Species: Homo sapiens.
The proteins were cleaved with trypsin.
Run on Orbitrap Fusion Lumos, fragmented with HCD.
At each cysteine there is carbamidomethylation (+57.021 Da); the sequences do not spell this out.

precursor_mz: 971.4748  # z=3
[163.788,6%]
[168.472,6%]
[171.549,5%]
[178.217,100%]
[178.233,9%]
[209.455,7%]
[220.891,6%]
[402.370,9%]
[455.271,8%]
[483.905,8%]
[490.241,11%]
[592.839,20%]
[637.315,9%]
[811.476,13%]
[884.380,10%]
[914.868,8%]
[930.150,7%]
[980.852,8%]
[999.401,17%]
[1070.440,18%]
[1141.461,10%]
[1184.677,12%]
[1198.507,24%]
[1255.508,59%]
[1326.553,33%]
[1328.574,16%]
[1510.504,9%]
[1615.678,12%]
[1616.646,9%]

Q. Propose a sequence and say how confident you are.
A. K(gg)VIEINPYLLGTMAGGAADCSFWER, probability 99%

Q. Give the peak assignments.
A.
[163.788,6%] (?)
[168.472,6%] (?)
[171.549,5%] (?)
[178.217,100%] (?)
[178.233,9%] (?)
[209.455,7%] (?)
[220.891,6%] (?)
[402.370,9%] (?)
[455.271,8%] (?)
[483.905,8%] (?)
[490.241,11%] (y3)
[592.839,20%] (b9^2)
[637.315,9%] (y4)
[811.476,13%] (b6)
[884.380,10%] (y6)
[914.868,8%] (?)
[930.150,7%] (?)
[980.852,8%] (?)
[999.401,17%] (y7)
[1070.440,18%] (y8)
[1141.461,10%] (y9)
[1184.677,12%] (b9)
[1198.507,24%] (y10)
[1255.508,59%] (y11)
[1326.553,33%] (y12)
[1328.574,16%] (?)
[1510.504,9%] (?)
[1615.678,12%] (y15)
[1616.646,9%] (?)

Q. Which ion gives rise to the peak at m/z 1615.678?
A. The peak at m/z 1615.678 comes from y15, that is, the last 15 residues (GTMAGGAADCSFWER), charge 1+.